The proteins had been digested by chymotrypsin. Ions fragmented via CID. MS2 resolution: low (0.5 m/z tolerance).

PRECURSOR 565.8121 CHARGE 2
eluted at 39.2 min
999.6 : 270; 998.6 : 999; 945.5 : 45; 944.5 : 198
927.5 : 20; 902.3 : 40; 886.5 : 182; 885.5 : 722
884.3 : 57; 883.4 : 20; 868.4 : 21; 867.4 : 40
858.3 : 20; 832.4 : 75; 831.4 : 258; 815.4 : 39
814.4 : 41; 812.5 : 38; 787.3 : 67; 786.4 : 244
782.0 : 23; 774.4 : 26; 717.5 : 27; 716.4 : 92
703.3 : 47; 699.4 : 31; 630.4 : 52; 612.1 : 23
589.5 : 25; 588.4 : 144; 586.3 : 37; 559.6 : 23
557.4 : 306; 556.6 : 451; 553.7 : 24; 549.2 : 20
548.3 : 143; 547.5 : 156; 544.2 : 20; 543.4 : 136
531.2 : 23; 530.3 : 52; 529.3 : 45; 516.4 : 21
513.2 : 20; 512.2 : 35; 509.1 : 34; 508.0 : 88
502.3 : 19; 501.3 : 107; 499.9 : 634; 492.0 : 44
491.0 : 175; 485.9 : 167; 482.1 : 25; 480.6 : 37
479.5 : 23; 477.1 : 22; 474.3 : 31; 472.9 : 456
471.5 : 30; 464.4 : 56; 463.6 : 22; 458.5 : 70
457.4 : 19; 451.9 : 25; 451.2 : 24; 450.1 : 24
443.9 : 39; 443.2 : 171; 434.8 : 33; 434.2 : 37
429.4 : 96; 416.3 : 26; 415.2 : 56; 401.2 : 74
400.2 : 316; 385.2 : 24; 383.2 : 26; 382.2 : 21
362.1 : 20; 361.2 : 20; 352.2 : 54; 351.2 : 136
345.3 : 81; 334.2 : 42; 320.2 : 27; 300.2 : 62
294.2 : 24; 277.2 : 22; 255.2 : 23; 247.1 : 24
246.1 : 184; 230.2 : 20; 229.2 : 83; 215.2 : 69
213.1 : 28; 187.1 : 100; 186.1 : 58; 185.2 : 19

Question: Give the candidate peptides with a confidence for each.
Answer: VLSDKDRANL
Chance of being right: 90%
Competing matches: VSLDKDRANL, 10%
The order of two neighbouring residues is in doubt.

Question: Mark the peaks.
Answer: 885.5 = b8; 556.6 = prec-H2O^2; 831.4 = y7; 786.4 = a7; 246.1 = y2; 886.5 = b8 M+1; 443.2 = b8^2; 588.4 = y5; 543.4 = b5; 716.4 = y6; 229.2 = y2-NH3; 832.4 = y7 M+1; 300.2 = b3; 415.2 = b4; 630.4 = a6; 867.4 = b8-H2O; 699.4 = y6-NH3; 213.1 = b2; 717.5 = y6 M+1; 589.5 = y5 M+1; 544.2 = b5 M+1; 185.2 = a2

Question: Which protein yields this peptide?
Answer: Leucyl-cystinyl aminopeptidase (LNPEP, Q9UIQ6), residues 722 to 731.

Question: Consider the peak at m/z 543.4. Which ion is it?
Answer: m/z 543.4 = b5; the first 5 residues (VLSDK), charge 1+.

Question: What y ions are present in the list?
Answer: y2, y5, y6 and y7.

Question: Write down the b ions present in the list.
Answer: b2, b3, b4, b5 and b8.